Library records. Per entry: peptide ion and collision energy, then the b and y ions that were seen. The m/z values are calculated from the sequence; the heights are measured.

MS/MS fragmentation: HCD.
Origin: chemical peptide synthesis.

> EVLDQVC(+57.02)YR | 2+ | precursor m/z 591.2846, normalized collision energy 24
175.119|120 "y(1)"
229.118|739 "b(2)"
338.182|180 "y(2)"
342.202|80 "b(3)"
363.174|80 "y(5)++"
420.687|80 "y(6)++"
457.229|50 "b(4)"
477.229|519 "y(7)++"
498.213|849 "y(3)"
526.763|40 "y(8)++"
585.288|50 "b(5)"
597.281|639 "y(4)"
684.356|40 "b(6)"
725.340|470 "y(5)"
840.367|999 "y(6)"
953.451|909 "y(7)"

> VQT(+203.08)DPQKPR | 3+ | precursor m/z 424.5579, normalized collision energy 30
175.119|20 "y(1)"
228.134|380 "b(2)"
272.172|150 "y(2)"
313.193|220 "y(5)++"
370.706|20 "y(6)++"
400.267|60 "y(3)"
528.325|30 "y(4)"
625.378|999 "y(5)"
740.405|100 "y(6)"

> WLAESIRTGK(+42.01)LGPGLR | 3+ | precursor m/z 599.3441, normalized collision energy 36
175.119|70 "y(1)"
300.171|50 "b(2)"
371.208|10 "b(3)"
442.277|10 "y(4)"
499.299|50 "y(5)"
605.375|40 "y(11)++"
612.383|30 "y(6)"
648.891|210 "y(12)++"
713.412|220 "y(13)++"
748.931|999 "y(14)++"
805.473|360 "y(15)++"
839.510|50 "y(8)"
940.557|70 "y(9)"

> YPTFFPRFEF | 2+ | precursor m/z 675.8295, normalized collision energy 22
166.086|390 "y(1)"
261.123|240 "b(2)"
362.171|150 "b(3)"
509.239|140 "b(4)"
545.771|110 "y(8)++"
593.290|310 "b(9)++"
594.298|999 "y(9)++"
656.308|90 "b(5)"
695.351|500 "y(5)"
842.420|589 "y(6)"
989.488|320 "y(7)"
1090.536|500 "y(8)"
1185.573|120 "b(9)"
1187.588|90 "y(9)"

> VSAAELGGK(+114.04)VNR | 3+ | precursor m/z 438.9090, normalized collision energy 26
175.119|80 "y(1)"
187.108|260 "b(2)"
289.162|130 "y(2)"
329.182|20 "b(4)"
344.198|30 "y(5)++"
372.709|50 "y(6)++"
388.230|130 "y(3)"
429.251|180 "y(7)++"
458.225|50 "b(5)"
493.773|120 "y(8)++"
529.291|320 "y(9)++"
564.810|390 "y(10)++"
608.326|559 "y(11)++"
630.368|40 "y(4)"
687.390|210 "y(5)"
744.411|999 "y(6)"
857.495|370 "y(7)"
986.538|110 "y(8)"